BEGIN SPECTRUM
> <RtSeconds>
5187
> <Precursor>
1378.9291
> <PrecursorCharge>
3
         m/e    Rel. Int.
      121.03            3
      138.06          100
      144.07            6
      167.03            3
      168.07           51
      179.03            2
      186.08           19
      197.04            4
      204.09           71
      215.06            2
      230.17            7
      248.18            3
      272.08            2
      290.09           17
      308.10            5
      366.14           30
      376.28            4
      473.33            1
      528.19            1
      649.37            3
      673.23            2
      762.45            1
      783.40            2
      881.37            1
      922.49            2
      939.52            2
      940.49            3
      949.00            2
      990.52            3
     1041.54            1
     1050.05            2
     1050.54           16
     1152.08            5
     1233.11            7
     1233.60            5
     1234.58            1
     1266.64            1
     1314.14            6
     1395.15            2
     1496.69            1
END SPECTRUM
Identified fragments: HexNAc fragment at 138.06; HexNAc fragment at 144.07; HexNAc-2H2O at 168.07; HexNAc-H2O at 186.08; HexNAc at 204.09; tag ion at 230.17; NeuGc-H2O at 290.09; NeuGc at 308.10; HexHexNAc at 366.14; y(1) at 376.28; Hex2HexNAc at 528.19; y(4) at 649.37; y(5) at 762.45; y(6) at 922.49; Y0²⁺ at 949.00; Y1²⁺ at 1050.54; Y2²⁺ at 1152.08; Y3²⁺ at 1233.11; y(9) at 1266.64; Y4²⁺ at 1314.14; Y5²⁺ at 1395.15
Peptide: [TMT6plex]-N[Glycan:HexNAc4Hex5NeuGc2]SSLC[Carbamidomethyl]ALC[Carbamidomethyl]IGSEK[TMT6plex] isolated at M+1 [fairly confident, 90%]
Elemental formula: C157[13C]8H275N25[15N]2O89S2 | Theoretical neutral mass: 4132.7473 Da | Share of listed intensity explained: 89% | Bond coverage: 5 of 12 | Taxon: Bos taurus

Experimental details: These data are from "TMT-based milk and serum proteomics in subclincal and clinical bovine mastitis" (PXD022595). The sample under study is from Bos taurus. Sample conditions: material: serum. Proteolytic enzyme: trypsin. Recorded on Q Exactive.